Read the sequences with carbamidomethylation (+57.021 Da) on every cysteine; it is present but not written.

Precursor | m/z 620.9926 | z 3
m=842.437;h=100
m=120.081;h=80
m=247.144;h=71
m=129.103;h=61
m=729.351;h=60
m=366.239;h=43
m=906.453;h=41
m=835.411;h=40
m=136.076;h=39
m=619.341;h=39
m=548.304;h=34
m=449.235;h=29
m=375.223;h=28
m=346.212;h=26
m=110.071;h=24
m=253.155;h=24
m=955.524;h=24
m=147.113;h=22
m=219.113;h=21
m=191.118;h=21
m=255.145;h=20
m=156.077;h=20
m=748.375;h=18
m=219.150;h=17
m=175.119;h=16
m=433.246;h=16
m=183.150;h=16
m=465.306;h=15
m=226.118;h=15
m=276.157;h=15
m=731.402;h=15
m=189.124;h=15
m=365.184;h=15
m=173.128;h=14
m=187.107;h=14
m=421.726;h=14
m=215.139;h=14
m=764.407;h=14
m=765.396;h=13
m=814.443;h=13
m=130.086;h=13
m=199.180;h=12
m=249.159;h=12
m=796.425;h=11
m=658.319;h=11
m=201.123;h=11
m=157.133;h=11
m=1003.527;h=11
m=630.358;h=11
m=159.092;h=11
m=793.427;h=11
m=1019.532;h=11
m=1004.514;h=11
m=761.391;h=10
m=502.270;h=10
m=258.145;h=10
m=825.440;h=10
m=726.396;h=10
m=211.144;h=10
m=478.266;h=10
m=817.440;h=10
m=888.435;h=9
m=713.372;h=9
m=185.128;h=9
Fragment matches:
147.11,y1 +K
449.24,y5
548.30,y6 +V
619.34,y7 +A
748.38,y8 +E
835.41,y9 +S
906.45,y10 +A
1019.53,y11 +L
658.32,b6
729.35,b7 +A
365.18,b7(2+)
842.44,b8 +L
421.73,b8(2+)
955.52,b9 +L
478.27,b9(2+)
129.10,y1-18
130.09,y1-17
888.44,y10-18
156.08,b3-18(2+)
814.44,a8
ID: DGRTEVALLASEAVGSASK (confidence 0.99)
Modifications: none; Molecular formula: C77H133N23O30; Matched intensity: 42%; Neutral mass: 1859.956 Da

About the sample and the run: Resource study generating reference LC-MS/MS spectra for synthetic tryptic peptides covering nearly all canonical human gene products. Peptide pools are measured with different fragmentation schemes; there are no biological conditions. Sample conditions: run type: standard. Fragmentation method: HCD. The peptides are synthetic standards.